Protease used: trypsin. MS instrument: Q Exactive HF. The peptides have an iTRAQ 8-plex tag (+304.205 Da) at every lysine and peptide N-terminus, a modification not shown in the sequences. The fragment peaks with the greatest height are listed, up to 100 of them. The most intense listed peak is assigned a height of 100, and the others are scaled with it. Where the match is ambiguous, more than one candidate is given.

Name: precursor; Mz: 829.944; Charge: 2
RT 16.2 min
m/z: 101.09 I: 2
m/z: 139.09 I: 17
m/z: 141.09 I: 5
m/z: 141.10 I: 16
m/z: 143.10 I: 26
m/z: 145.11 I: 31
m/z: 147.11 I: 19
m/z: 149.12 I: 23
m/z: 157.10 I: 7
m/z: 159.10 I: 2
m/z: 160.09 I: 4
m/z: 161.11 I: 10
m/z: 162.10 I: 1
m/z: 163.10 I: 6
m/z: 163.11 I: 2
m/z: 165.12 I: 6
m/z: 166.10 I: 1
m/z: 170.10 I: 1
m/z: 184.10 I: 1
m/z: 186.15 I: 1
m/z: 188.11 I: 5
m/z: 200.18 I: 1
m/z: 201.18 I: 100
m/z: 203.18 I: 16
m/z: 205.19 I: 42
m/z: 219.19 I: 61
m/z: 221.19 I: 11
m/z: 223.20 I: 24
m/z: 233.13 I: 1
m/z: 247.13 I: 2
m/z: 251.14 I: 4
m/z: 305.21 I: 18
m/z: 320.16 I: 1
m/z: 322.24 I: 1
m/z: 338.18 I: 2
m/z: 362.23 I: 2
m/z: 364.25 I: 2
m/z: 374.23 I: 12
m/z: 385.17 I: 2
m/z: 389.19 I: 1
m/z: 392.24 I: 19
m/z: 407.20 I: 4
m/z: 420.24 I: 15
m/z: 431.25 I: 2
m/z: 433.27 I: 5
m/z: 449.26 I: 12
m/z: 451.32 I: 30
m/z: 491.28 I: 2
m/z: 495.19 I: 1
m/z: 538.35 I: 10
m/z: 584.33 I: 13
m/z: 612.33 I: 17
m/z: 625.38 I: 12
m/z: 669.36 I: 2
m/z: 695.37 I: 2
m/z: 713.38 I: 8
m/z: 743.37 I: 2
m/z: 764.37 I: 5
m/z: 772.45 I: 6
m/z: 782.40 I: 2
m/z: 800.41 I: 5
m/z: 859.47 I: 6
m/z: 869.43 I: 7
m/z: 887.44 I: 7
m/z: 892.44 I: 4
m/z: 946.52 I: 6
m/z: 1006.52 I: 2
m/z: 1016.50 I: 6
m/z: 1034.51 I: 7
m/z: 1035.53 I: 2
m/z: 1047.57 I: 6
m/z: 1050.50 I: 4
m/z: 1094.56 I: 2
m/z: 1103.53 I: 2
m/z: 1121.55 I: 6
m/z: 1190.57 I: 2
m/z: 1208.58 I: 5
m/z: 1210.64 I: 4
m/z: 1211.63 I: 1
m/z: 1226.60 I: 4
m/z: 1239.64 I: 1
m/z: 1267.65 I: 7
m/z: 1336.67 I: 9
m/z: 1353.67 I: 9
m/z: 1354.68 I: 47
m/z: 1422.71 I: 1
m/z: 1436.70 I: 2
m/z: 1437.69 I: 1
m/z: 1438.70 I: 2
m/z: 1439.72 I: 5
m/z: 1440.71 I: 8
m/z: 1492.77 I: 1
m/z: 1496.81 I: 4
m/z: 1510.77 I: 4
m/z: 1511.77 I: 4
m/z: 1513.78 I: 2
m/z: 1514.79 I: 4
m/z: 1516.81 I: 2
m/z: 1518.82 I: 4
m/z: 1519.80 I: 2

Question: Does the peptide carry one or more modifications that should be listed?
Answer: No, none.

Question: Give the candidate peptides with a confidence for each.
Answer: SGYTSSFSSK [0.99]

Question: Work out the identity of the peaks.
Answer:
451.32: y1
538.35: y2
625.38: y3
772.45: y4
859.47: y5
946.52: y6
1047.57: y7
1210.64: y8
1267.65: y9
392.24: b1
449.26: b2
612.33: b3
713.38: b4
800.41: b5
887.44: b6
1034.51: b7
1121.55: b8
1208.58: b9
431.25: b2-H2O
695.37: b4-H2O
782.40: b5-H2O
869.43: b6-H2O
1016.50: b7-H2O
1103.53: b8-H2O
1190.57: b9-H2O
364.25: a1
584.33: a3
1006.52: a7
305.21: cleaved tag

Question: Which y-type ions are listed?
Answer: y1, y2, y3, y4, y5, y6, y7, y8 and y9.

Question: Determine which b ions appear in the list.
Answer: b1, b2, b3, b4, b5, b6, b7, b8 and b9.

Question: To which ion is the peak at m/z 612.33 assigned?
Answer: Ion: b3. m/z: 612.33. Corresponds to the first 3 residues (SGY), charge 1+.

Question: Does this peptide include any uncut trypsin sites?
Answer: None were missed.